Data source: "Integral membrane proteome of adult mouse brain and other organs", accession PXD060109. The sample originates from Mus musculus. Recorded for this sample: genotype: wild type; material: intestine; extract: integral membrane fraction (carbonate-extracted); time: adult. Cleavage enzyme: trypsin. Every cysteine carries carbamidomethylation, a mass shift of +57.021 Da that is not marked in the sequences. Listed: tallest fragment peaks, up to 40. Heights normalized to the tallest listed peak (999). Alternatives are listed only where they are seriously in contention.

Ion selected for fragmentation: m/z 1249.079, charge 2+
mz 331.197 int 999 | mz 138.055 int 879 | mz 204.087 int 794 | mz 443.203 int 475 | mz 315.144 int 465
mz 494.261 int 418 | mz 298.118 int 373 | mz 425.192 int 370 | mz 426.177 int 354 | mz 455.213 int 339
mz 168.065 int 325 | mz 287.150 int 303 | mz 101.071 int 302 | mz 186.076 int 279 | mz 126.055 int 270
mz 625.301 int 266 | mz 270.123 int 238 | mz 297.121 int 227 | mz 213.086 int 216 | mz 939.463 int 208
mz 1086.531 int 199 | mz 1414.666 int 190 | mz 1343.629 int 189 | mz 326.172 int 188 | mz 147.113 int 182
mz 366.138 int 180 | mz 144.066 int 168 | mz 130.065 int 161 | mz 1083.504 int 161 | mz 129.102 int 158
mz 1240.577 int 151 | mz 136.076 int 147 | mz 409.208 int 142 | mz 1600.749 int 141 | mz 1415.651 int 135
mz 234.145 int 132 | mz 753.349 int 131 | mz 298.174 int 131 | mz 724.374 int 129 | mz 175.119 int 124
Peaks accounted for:
147.113  y_1 +K
234.145  y_2 +S
331.197  y_3 +P
494.261  y_4 +Y
625.301  y_5 +M
724.374  y_6 +V
939.463  y_9 +SGA
1086.531  y_10 +F
1343.629  y_12 +EQ
1414.666  y_13 +A
1600.749  y_14 +W
315.144  b_2 +QW
443.203  b_3 +Q
129.102  y_1-H2O
298.118  b_2-NH3
425.192  b_3-H2O
426.177  b_3-NH3
101.071  a_1
287.150  a_2
1240.577  precursor-NH3^2
213.086  internal PD
326.172  internal PDI
455.213  internal PDIE
136.076  immonium Y
Peptide matches:
1. QWQPDIEWAEQFSGAVMYPSK, probability 99%
Formula: C115H161N27O34S | Calculated monoisotopic mass: 2496.1420 Da | Bond coverage: 13 of 20 | Neutral mass: 2496.143 Da